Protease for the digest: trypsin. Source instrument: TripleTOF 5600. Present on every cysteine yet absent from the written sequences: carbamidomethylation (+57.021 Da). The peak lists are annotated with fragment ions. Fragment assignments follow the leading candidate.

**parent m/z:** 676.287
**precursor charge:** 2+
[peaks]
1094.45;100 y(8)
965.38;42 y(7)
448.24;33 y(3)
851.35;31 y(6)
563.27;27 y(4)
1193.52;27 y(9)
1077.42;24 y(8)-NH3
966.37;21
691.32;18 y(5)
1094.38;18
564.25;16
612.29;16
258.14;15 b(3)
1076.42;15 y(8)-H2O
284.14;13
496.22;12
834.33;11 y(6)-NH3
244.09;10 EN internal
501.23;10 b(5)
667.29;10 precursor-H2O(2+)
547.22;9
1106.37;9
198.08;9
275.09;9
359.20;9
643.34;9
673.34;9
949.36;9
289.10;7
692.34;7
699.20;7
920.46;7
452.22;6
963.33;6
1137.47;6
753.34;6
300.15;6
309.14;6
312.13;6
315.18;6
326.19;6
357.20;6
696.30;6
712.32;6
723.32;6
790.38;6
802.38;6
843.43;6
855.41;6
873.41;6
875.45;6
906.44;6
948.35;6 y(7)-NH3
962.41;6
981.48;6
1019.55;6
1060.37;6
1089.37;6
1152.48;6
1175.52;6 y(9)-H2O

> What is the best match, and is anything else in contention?
SAVENCQDSWR (0.99)

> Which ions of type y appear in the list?
y3, y4, y5, y6, y7, y8 and y9.